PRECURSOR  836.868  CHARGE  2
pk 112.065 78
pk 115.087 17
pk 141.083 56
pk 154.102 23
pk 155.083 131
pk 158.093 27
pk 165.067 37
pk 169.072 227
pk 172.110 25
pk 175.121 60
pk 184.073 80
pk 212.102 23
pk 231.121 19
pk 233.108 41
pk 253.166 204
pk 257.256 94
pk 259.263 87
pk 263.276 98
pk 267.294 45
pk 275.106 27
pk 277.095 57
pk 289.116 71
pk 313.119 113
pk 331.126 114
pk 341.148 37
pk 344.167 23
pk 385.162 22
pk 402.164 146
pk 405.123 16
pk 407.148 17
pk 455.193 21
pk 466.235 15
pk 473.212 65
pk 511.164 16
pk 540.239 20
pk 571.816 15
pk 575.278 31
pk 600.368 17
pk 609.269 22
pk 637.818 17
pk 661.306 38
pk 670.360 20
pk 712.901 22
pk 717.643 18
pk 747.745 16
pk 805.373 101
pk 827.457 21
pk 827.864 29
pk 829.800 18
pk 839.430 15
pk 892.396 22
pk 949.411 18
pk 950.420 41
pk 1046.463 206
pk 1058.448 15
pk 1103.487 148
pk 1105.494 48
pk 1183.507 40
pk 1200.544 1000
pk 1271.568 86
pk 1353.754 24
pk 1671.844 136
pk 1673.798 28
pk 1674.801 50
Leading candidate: [+42.0106]-SGSGAAPGPGSGSSPAAC[+57.0215]R (confidence 0.99)
Chemical formula: C65H105N23O27S | Cleavages seen: 10 of 18 | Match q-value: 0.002 | Taxon: Cricetulus griseus | Observed mass: 1671.721 Da | Order not fixed by the main ion series: S1-G4, G12-S13, S14-C18
Fragment annotation: {"internal PG": 155.08, "y1-NH3+": 158.09, "y1+": 175.12, "internal GPG": 212.10, "internal GSGS": 289.12, "b4-H2O+": 313.12, "b4+": 331.13, "b5+": 402.16, "b6-H2O+": 455.19, "b8-H2O+": 609.27, "y6+": 661.31, "y8+": 805.37, "parent-H2O++": 827.86, "y9+": 892.40, "y10+": 949.41, "y11+": 1046.46, "y12+": 1103.49, "y13-NH3+": 1183.51, "y13+": 1200.54, "y14+": 1271.57}

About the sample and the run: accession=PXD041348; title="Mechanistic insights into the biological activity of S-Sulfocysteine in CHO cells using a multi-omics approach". Sample organism: Cricetulus griseus. Conditions of this sample: run type: fraction series; strain: CHO-K1 GS; material: cells; extract: tryptic peptides, high pH reversed-phase fraction; fraction: fraction 1. Protease for the digest: trypsin. The peptides were measured on timsTOF Pro.